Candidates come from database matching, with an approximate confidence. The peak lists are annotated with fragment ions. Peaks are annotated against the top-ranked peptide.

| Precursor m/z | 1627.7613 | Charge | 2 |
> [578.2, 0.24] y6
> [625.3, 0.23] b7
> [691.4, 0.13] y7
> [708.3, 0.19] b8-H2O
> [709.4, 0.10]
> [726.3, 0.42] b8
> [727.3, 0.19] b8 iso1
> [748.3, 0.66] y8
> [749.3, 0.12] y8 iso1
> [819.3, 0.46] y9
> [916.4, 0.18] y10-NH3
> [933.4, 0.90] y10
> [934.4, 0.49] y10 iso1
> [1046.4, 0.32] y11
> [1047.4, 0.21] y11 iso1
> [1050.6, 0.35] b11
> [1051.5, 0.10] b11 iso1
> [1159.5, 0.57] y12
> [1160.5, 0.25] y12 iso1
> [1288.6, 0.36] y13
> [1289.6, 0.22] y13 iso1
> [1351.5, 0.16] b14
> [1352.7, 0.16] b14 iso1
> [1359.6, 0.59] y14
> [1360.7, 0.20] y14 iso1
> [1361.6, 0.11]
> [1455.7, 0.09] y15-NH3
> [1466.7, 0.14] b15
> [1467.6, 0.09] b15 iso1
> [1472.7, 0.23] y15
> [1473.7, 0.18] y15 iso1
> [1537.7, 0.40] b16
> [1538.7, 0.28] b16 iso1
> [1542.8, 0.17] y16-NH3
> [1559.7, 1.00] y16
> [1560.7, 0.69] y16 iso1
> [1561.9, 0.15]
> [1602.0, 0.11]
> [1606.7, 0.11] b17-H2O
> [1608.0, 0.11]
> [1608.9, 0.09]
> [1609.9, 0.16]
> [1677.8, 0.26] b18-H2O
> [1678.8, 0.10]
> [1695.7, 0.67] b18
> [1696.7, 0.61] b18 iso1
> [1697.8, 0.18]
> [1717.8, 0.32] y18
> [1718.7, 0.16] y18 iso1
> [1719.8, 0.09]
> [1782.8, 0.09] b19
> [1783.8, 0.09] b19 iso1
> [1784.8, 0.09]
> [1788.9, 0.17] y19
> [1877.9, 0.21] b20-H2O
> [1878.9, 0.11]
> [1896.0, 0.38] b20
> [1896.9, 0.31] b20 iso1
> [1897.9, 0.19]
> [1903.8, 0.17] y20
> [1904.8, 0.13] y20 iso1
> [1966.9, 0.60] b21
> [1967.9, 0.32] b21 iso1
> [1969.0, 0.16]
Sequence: AAGEQPATPQVTAEDASASLAELLNAGLGGSDNE 99%
Precursor error: -4.4 ppm
Explained intensity: 90%
Cleavages seen: 17 of 33
Measured neutral mass: 3253.508 Da

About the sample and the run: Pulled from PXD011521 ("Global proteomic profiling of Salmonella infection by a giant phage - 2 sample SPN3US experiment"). Enzyme used for proteolysis: trypsin. For these measurements the instrument was LTQ Orbitrap Velos. Low-resolution MS/MS; allow 0.5 m/z on fragment masses.